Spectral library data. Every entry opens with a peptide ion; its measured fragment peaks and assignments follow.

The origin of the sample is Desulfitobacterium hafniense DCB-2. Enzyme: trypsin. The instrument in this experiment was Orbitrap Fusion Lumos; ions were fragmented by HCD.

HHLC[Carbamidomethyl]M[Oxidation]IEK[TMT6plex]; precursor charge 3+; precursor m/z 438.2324
mz:505.323 abundance:100 assignment:y2+ | mz:376.279 abundance:96 assignment:y1+ | mz:275.127 abundance:84 assignment:b2+ | mz:110.072 abundance:71 assignment:immonium H |
mz:370.202 abundance:58 assignment:b3-H2O+ | mz:487.312 abundance:49 assignment:y2-H2O+ | mz:230.172 abundance:44 assignment:intact tag | mz:260.628 abundance:40 |
mz:457.235 abundance:40 | mz:229.121 abundance:35 | mz:274.626 abundance:34 assignment:b4++ | mz:548.245 abundance:32 assignment:b4+ |
mz:258.101 abundance:30 | mz:618.408 abundance:27 assignment:y3+ | mz:388.212 abundance:26 assignment:b3+ | mz:420.289 abundance:25 |
mz:133.044 abundance:25 assignment:immonium C(cam) | mz:178.250 abundance:19 | mz:302.639 abundance:19 | mz:251.152 abundance:17 assignment:internal HL |
mz:203.123 abundance:16 | mz:358.690 abundance:15 | mz:270.640 abundance:13 | mz:695.282 abundance:12 assignment:b5+ |
mz:247.132 abundance:11 assignment:a2+ | mz:116.071 abundance:11 | mz:178.257 abundance:10 | mz:628.393 abundance:10 |
mz:302.164 abundance:9 | mz:175.120 abundance:9 | mz:202.110 abundance:9 | mz:494.223 abundance:9 |
mz:411.185 abundance:9 assignment:internal HLC[Carbamidomethyl] | mz:102.056 abundance:8 assignment:immonium E | mz:146.083 abundance:8 | mz:394.226 abundance:8 |
mz:223.157 abundance:8 assignment:internal HL-CO | mz:520.249 abundance:8 assignment:a4+ | mz:313.185 abundance:8 | mz:238.157 abundance:7 |
mz:290.160 abundance:7 | mz:631.282 abundance:7 assignment:b5-CH4SO+ | mz:279.148 abundance:6 | mz:442.252 abundance:6 |
mz:136.077 abundance:6 | mz:153.067 abundance:6 | mz:353.216 abundance:6 | mz:603.289 abundance:6 |
mz:289.184 abundance:5 | mz:320.175 abundance:5 | mz:422.237 abundance:5 | mz:233.134 abundance:5 |
mz:515.308 abundance:5 | mz:556.315 abundance:5 | mz:420.202 abundance:4 | mz:116.017 abundance:4 |
mz:274.663 abundance:4 | mz:100.113 abundance:4 | mz:173.130 abundance:4 | mz:539.345 abundance:4 |
mz:348.145 abundance:4 assignment:b5++ | mz:112.113 abundance:4 | mz:600.398 abundance:4 assignment:y3-H2O+ | mz:176.161 abundance:4
Confidence: 0.99